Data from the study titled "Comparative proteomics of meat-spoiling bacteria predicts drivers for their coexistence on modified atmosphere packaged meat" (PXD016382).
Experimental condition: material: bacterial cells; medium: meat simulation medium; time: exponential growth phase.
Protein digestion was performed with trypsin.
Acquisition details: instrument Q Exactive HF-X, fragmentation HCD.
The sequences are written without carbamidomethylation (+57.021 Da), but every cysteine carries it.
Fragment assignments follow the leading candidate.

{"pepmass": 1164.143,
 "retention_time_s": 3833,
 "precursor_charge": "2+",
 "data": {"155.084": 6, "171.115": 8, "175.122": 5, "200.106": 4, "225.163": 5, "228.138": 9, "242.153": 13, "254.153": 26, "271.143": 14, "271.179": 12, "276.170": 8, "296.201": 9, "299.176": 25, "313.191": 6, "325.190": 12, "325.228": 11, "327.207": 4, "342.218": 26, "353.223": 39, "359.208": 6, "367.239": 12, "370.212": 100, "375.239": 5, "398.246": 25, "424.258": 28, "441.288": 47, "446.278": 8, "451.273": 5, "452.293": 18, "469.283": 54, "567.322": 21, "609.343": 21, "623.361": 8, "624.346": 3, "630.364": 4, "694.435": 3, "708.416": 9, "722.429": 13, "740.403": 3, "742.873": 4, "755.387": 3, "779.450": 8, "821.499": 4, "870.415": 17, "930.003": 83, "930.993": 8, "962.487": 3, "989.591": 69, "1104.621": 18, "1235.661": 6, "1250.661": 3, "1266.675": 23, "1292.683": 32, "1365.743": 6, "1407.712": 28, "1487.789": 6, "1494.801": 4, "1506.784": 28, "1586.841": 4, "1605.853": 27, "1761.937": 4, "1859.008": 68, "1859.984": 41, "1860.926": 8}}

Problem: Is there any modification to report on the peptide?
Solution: No, none.

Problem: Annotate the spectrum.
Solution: {"y1 +R": 175.122, "y2 +T": 276.170, "y3 +V": 375.239, "y4 +A": 446.278, "y5 +Y": 609.343, "y6 +V": 708.416, "y7 +A": 779.450, "y9 +PL": 989.591, "y10 +D": 1104.621, "y11 +M": 1235.661, "y12 +G": 1292.683, "y13 +D": 1407.712, "y14 +V": 1506.784, "y15 +V": 1605.853, "y17 +GV": 1761.937, "y18 +P": 1859.008, "y18++": 930.003, "b2 +AV": 171.115, "b3 +A": 242.153, "b4 +A": 313.191, "b5 +G": 370.212, "b6 +V": 469.283, "b8 +PG": 623.361, "b9 +V": 722.429, "b10 +V": 821.499, "b6-H2O": 451.273, "a5": 342.218, "a6": 441.288, "a9": 694.435, "internal-PG": 155.084, "internal-AAG": 200.106, "internal-AGV": 228.138, "internal-GVP": 254.153, "internal-VAAG": 299.176, "internal-AGVP": 325.190, "internal-VPGV": 353.223, "internal-PGVVV": 452.293, "internal-PGVVVD": 567.322}

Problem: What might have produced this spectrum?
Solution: AVAAGVPGVVVDGMDPLAVYAVTR 99%